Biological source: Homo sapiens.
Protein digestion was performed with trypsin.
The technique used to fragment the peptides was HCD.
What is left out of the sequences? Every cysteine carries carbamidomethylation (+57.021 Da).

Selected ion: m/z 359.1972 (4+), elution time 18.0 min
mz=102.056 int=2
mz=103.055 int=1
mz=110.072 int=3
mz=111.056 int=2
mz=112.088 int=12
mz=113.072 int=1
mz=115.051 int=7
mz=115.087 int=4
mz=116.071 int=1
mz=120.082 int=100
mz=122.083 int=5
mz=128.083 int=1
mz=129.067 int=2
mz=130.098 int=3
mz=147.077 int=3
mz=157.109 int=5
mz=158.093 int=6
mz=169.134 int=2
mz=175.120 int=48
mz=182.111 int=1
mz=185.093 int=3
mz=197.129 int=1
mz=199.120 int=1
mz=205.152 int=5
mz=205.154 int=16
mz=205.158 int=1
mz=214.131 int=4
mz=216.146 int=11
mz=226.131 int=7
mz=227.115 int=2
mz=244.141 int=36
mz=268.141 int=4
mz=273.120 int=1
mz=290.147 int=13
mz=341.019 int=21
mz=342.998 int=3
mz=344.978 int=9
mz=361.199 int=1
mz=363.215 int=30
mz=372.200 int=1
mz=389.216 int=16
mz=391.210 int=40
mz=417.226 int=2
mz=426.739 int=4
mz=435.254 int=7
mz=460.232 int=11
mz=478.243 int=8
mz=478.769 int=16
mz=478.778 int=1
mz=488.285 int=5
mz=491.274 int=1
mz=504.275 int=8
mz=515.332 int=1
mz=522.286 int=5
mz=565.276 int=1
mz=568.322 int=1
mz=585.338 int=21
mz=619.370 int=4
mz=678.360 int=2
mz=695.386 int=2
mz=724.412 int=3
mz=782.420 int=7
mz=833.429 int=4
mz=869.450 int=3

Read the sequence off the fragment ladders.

The 4+ precursor at m/z 359.1972 corresponds to a neutral mass of 1432.760 Da.

In the y series, reading runs from the C-terminus and begins at water plus a proton (19.018):
y1 175.120: +156.102 = R
y2 290.147: +115.027 = D
y3 389.216: +99.069 = V
y4 488.285: +99.069 = V
y5 585.338: +97.053 = P
From: last y ion; to: whole peptide (MH+); difference: 848.43 = a gap of unknown composition

b fragments, read from the N-terminus, starting with one proton (1.007):
b2 244.141: +243.134 = tentatively D + K, or R + S, order unknown
b3 391.210: +147.069 = F
b4 478.243: +87.033 = S
b5 565.276: +87.033 = S

Across the two ladders, b 565.276 to the complement of y 585.338: 284.16 = tentatively Q + R, order unknown

These steps get as far as <gap 243.134>FSS<gap 284.16>PVVDR, leaving the gaps open.

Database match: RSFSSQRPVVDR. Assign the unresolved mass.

Gap 243.134 -> RS (243.133)
Gap 284.16 -> QR (284.160)
Whole peptide: calculated 1432.754 Da, measured 1432.760.

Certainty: 99%
Assignments:
112.088: immonium R-NH3
120.082: immonium F
157.109: y1-H2O+
158.093: y1-NH3+
169.134: internal PV-CO
175.120: y1+
197.129: internal PV
216.146: a2+
226.131: b2-H2O+
227.115: b2-NH3+
244.141: b2+
273.120: y2-NH3+
290.147: y2+
363.215: a3+
372.200: internal SQR
389.216: y3+
391.210: b3+
426.739: y7-NH3++
435.254: y7++
460.232: b4-H2O+
478.243: b4+
478.769: y8++
488.285: y4+
522.286: y9++
565.276: b5+
585.338: y5+
724.412: y6-NH3+